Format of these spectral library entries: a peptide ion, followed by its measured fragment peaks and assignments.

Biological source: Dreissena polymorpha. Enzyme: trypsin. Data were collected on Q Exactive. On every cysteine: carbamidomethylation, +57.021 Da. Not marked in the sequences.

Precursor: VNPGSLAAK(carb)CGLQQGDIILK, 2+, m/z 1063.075
147.112 : 60 <y1>, 175.119 : 18, 199.181 : 11, 214.119 : 28 <b2>, 242.114 : 50 <internal-PGS>, 246.181 : 30, 260.198 : 43 <y2>, 289.096 : 23, 317.219 : 24, 327.204 : 15
333.193 : 20, 337.187 : 27, 355.198 : 26 <internal-PGSL>, 373.279 : 34 <y3>, 398.239 : 11, 426.235 : 66 <internal-PGSLA>, 430.302 : 33, 486.365 : 28 <y4>, 497.272 : 23 <internal-PGSLAA>, 540.282 : 19
622.318 : 11 <b7-NH3>, 644.390 : 18, 658.418 : 33 <y6>, 688.405 : 24, 706.436 : 20, 710.383 : 17 <b8>, 802.445 : 29, 914.535 : 17 <y8>, 935.017 : 100, 948.005 : 30 <y18-NH3++>
956.498 : 22, 957.023 : 20, 970.530 : 18, 1041.542 : 25, 1055.514 : 19, 1084.640 : 64 <y10>, 1085.676 : 11, 1130.604 : 40, 1185.589 : 20, 1193.106 : 31
1227.642 : 18 <y11-NH3>, 1244.664 : 93 <y11>, 1257.642 : 28, 1259.640 : 27, 1265.685 : 27, 1330.682 : 60, 1356.711 : 38, 1372.769 : 35, 1373.753 : 23, 1379.154 : 16
1398.743 : 22 <y12-NH3>, 1415.746 : 21 <y12>, 1416.779 : 11, 1429.746 : 18, 1443.787 : 38, 1469.787 : 56 <y13-NH3>, 1486.794 : 30 <y13>, 1514.832 : 30, 1540.784 : 41, 1541.807 : 17
1557.856 : 44 <y14>, 1558.839 : 28, 1612.854 : 20, 1613.881 : 21
Certainty: strong

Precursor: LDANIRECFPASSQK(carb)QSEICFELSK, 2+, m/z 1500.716
234.145 : 10 <y2>, 274.122 : 3 <internal-IC>, 347.228 : 19 <y3>, 437.150 : 19 <internal-ECF>, 458.260 : 4 <y4-H2O>, 476.271 : 15 <y4>, 550.240 : 4, 623.341 : 19 <y5>, 683.383 : 11 <b6>, 783.372 : 43 <y6>
812.428 : 4 <b7>, 821.403 : 10, 863.418 : 4, 891.424 : 5, 896.454 : 20 <y7>, 972.457 : 12 <b8>, 1025.497 : 10 <y8>, 1070.546 : 4, 1091.537 : 22 <a9>, 1112.531 : 22 <y9>
1119.527 : 50 <b9>, 1216.571 : 4 <b10>, 1223.552 : 4 <y10-NH3>, 1233.575 : 5, 1240.583 : 13 <y10>, 1259.625 : 4 <a11>, 1287.618 : 19 <b11>, 1306.601 : 4, 1356.147 : 3, 1363.140 : 5
1365.151 : 23, 1374.659 : 13 <b12>, 1378.133 : 8 <y23-NH3++>, 1378.636 : 16 <y23-NH3++ iso1>, 1387.166 : 9, 1406.658 : 12, 1415.670 : 9, 1433.685 : 4 <a13>, 1461.676 : 10 <b13>, 1470.212 : 13
1479.215 : 100, 1480.672 : 18, 1483.686 : 9, 1492.202 : 36 <parent-NH3++>, 1493.655 : 8, 1589.749 : 15 <b14>, 1606.747 : 9, 1641.775 : 16, 1642.798 : 14, 1717.824 : 12
1760.826 : 5 <b15>, 1838.885 : 14, 1845.888 : 5, 1871.886 : 4 <b16-NH3>, 1888.882 : 9 <b16>, 1889.918 : 4, 2061.970 : 4, 2062.958 : 8, 2088.940 : 5, 2104.966 : 8 <b18>
2175.069 : 5, 2175.998 : 6, 2202.061 : 9, 2218.045 : 5 <b19>
Certainty: strong